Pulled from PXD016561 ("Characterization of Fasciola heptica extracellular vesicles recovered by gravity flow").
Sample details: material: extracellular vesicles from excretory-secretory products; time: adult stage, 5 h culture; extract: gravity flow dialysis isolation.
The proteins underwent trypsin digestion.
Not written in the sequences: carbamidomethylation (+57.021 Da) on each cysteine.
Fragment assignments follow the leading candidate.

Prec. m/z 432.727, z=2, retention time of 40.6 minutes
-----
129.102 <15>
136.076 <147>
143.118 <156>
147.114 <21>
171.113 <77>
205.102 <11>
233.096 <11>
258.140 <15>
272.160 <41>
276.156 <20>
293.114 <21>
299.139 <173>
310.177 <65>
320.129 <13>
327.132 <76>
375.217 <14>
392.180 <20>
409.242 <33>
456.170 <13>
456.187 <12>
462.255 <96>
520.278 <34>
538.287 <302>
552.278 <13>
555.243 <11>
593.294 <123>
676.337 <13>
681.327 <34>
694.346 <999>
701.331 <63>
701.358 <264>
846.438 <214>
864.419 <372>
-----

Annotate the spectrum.
147.114 = y1 +K; 276.156 = y2 +E; 375.217 = y3 +V; 462.255 = y4 +S; 593.294 = y5 +M; 694.346 = y6 +T; 171.113 = b2 +GI; 272.160 = b3 +T; 129.102 = y1-H2O; 258.140 = y2-H2O; 676.337 = y6-H2O; 143.118 = a2; 205.102 = internal-TM-CO; 233.096 = internal-TM; 320.129 = internal-TMS

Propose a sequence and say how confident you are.
GITMSVEK [99%]

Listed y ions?
y1, y2, y3, y4, y5 and y6.

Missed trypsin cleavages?
No, none.

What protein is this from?
Leucine aminopeptidase (A0A345G0S4), residues 214 to 221 (shared; other genes: 2).